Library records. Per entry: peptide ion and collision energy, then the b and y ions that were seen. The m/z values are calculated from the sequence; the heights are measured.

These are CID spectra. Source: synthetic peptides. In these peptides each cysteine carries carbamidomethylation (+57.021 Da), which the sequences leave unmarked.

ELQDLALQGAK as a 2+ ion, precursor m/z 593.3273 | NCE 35
218.1499 27 y2
243.1339 39 b2
275.1714 295 y3
294.1792 3 y6²⁺
350.7213 4 y7²⁺
371.1925 47 b3
403.2299 296 y4
408.2347 2 y8²⁺
472.2640 328 y9²⁺
486.2195 42 b4
516.3140 728 y5
528.8060 22 y10²⁺
587.3511 999 y6
599.3035 13 b5
670.3406 118 b6
700.4352 183 y7
783.4247 96 b7
815.4622 457 y8
911.4833 116 b8
943.5208 176 y9
968.5048 19 b9
1039.5419 85 b10
1056.6047 1 y10

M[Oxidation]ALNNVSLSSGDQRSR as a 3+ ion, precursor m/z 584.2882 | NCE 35
175.1190 12 y1
219.0798 80 b2
262.1510 6 y2
273.6590 62 y4²⁺
331.1725 9 y5²⁺
332.1638 92 b3
359.6832 16 y6²⁺
403.1992 17 y7²⁺
418.2521 18 y3
446.7152 70 y8²⁺
503.2572 80 y9²⁺
546.3107 14 y4
546.7733 384 y10²⁺
560.2497 81 b5
596.3074 104 y11²⁺
653.3289 196 y12²⁺
659.3181 25 b6
661.3376 26 y5
710.3504 994 y13²⁺
718.3591 23 y6
745.3568 24 b14²⁺
746.3502 23 b7
766.8924 999 y14²⁺
788.8729 26 b15²⁺
802.4109 238 y15²⁺
805.3911 21 y7
859.4342 7 b8
892.4232 3 y8
946.4662 6 b9
1092.5392 1 y10
1205.5466 7 b12

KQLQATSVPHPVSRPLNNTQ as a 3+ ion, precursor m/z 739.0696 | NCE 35
248.1241 20 y2
257.1608 31 b2
285.1739 6 b5²⁺
362.1670 17 y3
370.2449 45 b3
379.2138 5 b7²⁺
428.7480 19 b8²⁺
465.2436 12 y8²⁺
476.2100 23 y4
477.2744 29 b9²⁺
498.3035 21 b4
514.7778 13 y9²⁺
545.8038 309 b10²⁺
563.3042 368 y10²⁺
569.3406 52 b5
589.2940 6 y5
594.3302 36 b11²⁺
631.8336 43 y11²⁺
643.8644 115 b12²⁺
670.3882 62 b6
680.3600 394 y12²⁺
686.3468 152 y6
687.3804 64 b13²⁺
729.8942 127 y13²⁺
757.4203 40 b7
765.4310 111 b14²⁺
773.4102 91 y14²⁺
823.9341 188 y15²⁺
842.4479 61 y7
856.4887 463 b8
859.4526 353 y16²⁺
870.4994 143 b16²⁺
923.4819 294 y17²⁺
927.5209 54 b17²⁺
929.4799 240 y8
953.5414 75 b9
980.0240 803 y18²⁺
984.5423 110 b18²⁺
1028.5483 93 y9
1035.0662 628 b19²⁺
1044.0532 568 y19²⁺
1090.6003 288 b10
1125.6011 999 y10
1187.6531 4 b11
1262.6600 32 y11
1286.7216 4 b12
1359.7128 153 y12
1373.7535 2 b13
1458.7811 4 y13
1529.8547 2 b14
1545.8132 5 y14
1646.8608 1 y15
1717.8979 2 y16

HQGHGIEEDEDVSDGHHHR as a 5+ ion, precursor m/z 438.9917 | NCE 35
154.0732 1 b4³⁺
162.0768 1 b3²⁺
173.0804 3 b5³⁺
175.1190 12 y1
196.1034 2 y4³⁺
215.1106 9 y5³⁺
225.1220 3 y3²⁺
230.6062 3 b4²⁺
253.4529 2 y6³⁺
259.1169 7 b5²⁺
266.1248 7 b2
282.4636 43 y7³⁺
312.1779 7 y2
315.4864 124 y8³⁺
315.6590 124 b6²⁺
322.1622 53 y5²⁺
323.1462 9 b3
353.8287 125 y9³⁺
378.1600 159 b10³⁺
379.6757 132 y6²⁺
380.1803 135 b7²⁺
416.5023 110 b11³⁺
423.1917 999 y7²⁺
435.1852 2 y11³⁺
444.7016 89 b8²⁺
449.2368 38 y3
449.5251 38 b12³⁺
460.2051 9 b4
472.7259 286 y8²⁺
478.5358 52 b13³⁺
502.2150 479 b9²⁺
517.2266 7 b5
521.2136 61 y13³⁺
530.2394 599 y9²⁺
535.8853 8 b15³⁺
566.7363 292 b10²⁺
586.2957 41 y4
594.7607 49 y10²⁺
623.6017 6 y16³⁺
624.2498 936 b11²⁺
627.2579 3 b17³⁺
630.3107 5 b6
642.6089 1 y17³⁺
643.3171 6 y5
652.2742 5 y11²⁺
673.7840 67 b12²⁺
685.2951 2 y18³⁺
717.3000 3 b13²⁺
759.3533 3 b7
774.8135 1 b14²⁺
781.3167 2 y13²⁺
837.8588 1 y14²⁺
866.3695 2 y15²⁺